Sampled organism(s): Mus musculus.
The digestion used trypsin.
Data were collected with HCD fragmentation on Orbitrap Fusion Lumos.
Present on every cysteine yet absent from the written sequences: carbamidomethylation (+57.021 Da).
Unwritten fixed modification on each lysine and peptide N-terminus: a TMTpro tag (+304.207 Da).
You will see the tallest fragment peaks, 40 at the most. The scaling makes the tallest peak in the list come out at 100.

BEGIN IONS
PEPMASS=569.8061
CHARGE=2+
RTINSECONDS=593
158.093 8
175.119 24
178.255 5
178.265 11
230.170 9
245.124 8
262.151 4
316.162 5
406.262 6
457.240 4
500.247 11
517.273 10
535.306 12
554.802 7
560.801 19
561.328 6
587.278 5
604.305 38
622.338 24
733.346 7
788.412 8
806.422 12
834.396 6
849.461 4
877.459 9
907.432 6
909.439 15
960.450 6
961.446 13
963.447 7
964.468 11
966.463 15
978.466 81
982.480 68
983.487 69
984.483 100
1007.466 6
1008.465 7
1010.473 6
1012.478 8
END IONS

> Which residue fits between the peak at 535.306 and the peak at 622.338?
The residue matching the gap of 87.032 is serine (S), residue mass 87.032.

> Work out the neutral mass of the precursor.
The calculation (m/z − 1.00728) × 2 returns 1137.598 Da.

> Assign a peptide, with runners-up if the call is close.
TESPSASR
Certainty: 99%
Other contenders: nothing close

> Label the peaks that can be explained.
158.09 = y1-NH3 | 175.12 = y1 | 245.12 = y2-NH3 | 262.15 = y2 | 316.16 = y3-NH3 | 406.26 = b1 | 500.25 = y5-NH3 | 517.27 = y5 | 535.31 = b2 | 560.80 = precursor-H2O++ | 587.28 = y6-NH3 | 604.31 = y6 | 622.34 = b3 | 733.35 = y7 | 788.41 = b5-H2O | 806.42 = b5 | 849.46 = a6 | 877.46 = b6

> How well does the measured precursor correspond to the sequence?
The error is +2.3 ppm, given a calculated m/z of 569.8048.